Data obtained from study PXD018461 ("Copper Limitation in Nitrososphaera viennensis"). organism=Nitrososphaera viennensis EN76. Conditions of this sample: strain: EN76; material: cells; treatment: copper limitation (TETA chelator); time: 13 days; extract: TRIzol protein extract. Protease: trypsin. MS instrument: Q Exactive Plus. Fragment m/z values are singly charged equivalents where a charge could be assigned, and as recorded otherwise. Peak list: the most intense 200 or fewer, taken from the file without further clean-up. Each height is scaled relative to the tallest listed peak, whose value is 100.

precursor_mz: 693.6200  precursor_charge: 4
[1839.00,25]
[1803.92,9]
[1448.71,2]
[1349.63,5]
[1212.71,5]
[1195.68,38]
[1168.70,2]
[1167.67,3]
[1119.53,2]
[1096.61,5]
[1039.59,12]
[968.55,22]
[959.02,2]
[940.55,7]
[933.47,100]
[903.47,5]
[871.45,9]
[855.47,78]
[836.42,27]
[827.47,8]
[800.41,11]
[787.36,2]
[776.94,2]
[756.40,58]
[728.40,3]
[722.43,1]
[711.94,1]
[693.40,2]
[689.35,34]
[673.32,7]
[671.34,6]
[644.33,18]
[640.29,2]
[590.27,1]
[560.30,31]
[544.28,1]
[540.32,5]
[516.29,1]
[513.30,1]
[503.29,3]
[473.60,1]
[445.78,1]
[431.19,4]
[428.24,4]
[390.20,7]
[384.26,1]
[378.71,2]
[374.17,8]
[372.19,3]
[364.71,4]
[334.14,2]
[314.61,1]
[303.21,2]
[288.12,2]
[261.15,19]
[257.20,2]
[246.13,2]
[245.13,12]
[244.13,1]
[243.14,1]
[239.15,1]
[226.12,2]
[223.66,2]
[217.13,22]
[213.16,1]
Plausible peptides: {"VRLGNSEVIAGVKVETGEPFEGLENK": 0.99}
Modifications: none; Molecular formula: C121H199N33O41; Calculated mass: 2770.4501 Da; Precursor mass error: +0.3 ppm; Intensity explained: 87%; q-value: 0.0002; Species: Nitrososphaera viennensis; Precursor neutral mass: 2770.451 Da; Residues whose order the peaks leave open: V1-N5, S6-E7, E15-T16, G17-E18, N25-K26
Assigned peaks: internal VI (213.16) | internal PF-CO (217.13) | b2-NH3 (239.15) | y4-H2O^2+ (243.14) | y2-NH3 (244.13) | internal PF (245.13) | internal PF isotope (246.13) | y2 (261.15) | internal ETG (288.12) | internal FEG (334.14) | y3-H2O (372.19) | internal EPF (374.17) | b7^2+ (378.71) | internal GVKV (384.26) | y3 (390.20) | b8^2+ (428.24) | internal GEPF (431.19) | y4 (503.29) | b5 (540.32) | internal PFEGL (544.28) | y5 (560.30) | y6-H2O (671.34) | internal PFEGLE (673.32) | y6 (689.35) | b14^2+ (711.94) | a7 (728.40) | b7 (756.40) | a8 (827.47) | y7 (836.42) | b8 (855.47) | y8 (933.47) | y18^2+ (959.02) | b9 (968.55) | b10 (1039.59) | b11 (1096.61) | y10 (1119.53) | b12 (1195.68) | y12 (1349.63) | y13 (1448.71) | y17 (1803.92) | b18 (1839.00)